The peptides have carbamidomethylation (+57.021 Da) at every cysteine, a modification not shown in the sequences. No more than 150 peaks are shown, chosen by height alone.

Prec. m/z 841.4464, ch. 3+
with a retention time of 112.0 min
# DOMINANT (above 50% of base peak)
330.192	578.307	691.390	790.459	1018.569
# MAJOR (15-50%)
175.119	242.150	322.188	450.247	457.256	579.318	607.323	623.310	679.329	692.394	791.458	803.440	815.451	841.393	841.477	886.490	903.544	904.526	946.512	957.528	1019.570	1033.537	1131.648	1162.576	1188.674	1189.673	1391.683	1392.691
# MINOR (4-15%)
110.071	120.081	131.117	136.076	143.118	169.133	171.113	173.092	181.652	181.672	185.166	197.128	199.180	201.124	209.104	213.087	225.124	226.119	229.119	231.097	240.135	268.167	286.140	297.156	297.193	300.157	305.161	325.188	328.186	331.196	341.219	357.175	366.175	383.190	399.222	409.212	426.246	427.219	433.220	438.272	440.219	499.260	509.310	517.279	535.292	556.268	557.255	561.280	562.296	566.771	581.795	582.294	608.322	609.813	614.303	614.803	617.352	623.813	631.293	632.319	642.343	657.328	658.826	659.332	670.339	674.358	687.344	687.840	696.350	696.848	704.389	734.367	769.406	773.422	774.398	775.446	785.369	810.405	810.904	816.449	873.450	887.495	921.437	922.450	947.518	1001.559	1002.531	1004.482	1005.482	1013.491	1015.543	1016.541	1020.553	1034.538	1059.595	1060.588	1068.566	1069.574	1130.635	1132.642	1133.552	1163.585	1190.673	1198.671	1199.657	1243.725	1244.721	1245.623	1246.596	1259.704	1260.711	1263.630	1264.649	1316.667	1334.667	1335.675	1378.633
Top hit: LQVEHPVTEETAGIDLVLQQFR
Probability: 99%
Modified residues: none | Mass error: -0.1 ppm | Intensity explained: 64% | Cleavages seen: 17 of 21 | From protein: Biotin-dependent acyl-coenzyme A carboxylase alpha3 subunit (accA3, P96890) | Residues: 303-324 | Species: Mycobacterium tuberculosis
Peak identities: 110.071: immonium H, 120.081: immonium F, 143.118: int GI-CO, 169.133: int PV-CO, 171.113: int GI, 173.092: int TA, 175.119: y1+, 197.128: int PV, 201.124: int VT, 213.087: int TE-H2O, 225.124: b2-NH3+, 229.119: int VE, 231.097: int TE, 242.150: b2+, 286.140: int GID, 305.161: y2-NH3+, 322.188: y2+, 328.186: int DLV, 341.219: b3+, 357.175: int QVE, 366.175: int VEH, 399.222: int GIDL, 427.219: int PVTE, 433.220: y3-NH3+, 450.247: y3+, 517.279: b9++, 561.280: y4-NH3+, 578.307: y4+, 581.795: b10++, 582.294: b10++ 13C, 607.323: b5+, 608.322: b5+ 13C, 623.310: b11-H2O++, 623.813: b11-H2O++ 13C, 632.319: b11++, 658.826: b12-H2O++, 659.332: b12-H2O++ 13C, 674.358: y5-NH3+, 687.344: b6-NH3+, 687.840: b13-NH3++, 691.390: y5+, 692.394: y5+ 13C, 696.350: b13++, 696.848: b13++ 13C, 773.422: y6-NH3+, 790.459: y6+, 791.458: y6+ 13C, 803.440: b7+, 810.405: b15++, 810.904: b15++ 13C, 886.490: b8-H2O+, 887.495: b8-H2O+ 13C, 903.544: y7+, 1001.559: y8-NH3+, 1018.569: y8+, 1019.570: y8+ 13C, 1033.537: b9+, 1034.538: b9+ 13C, 1131.648: y9+, 1132.642: y9+ 13C, 1162.576: b10+, 1163.585: b10+ 13C, 1188.674: y10+, 1189.673: y10+ 13C, 1190.673: y10+ 13C2, 1245.623: b11-H2O+, 1246.596: b11-NH3+, 1259.704: y11+, 1260.711: y11+ 13C, 1263.630: b11+, 1316.667: b12-H2O+, 1334.667: b12+, 1335.675: b12+ 13C, 1391.683: b13+, 1392.691: b13+ 13C
Further peaks fit a co-eluting peptide: LPGAVLAIGNAPTALFR, charge 2, m/z 840.99; its peaks: 268.167: b3+, 438.272: b5+, 775.446: y7+, 946.512: y9+, 1059.595: y10+, 1130.635: y11+, 1243.725: y12+

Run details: Organism(s): Mycobacterium tuberculosis H37Rv. Proteins were proteolysed with trypsin. The mass spectrometer used for acquisition was Orbitrap Eclipse.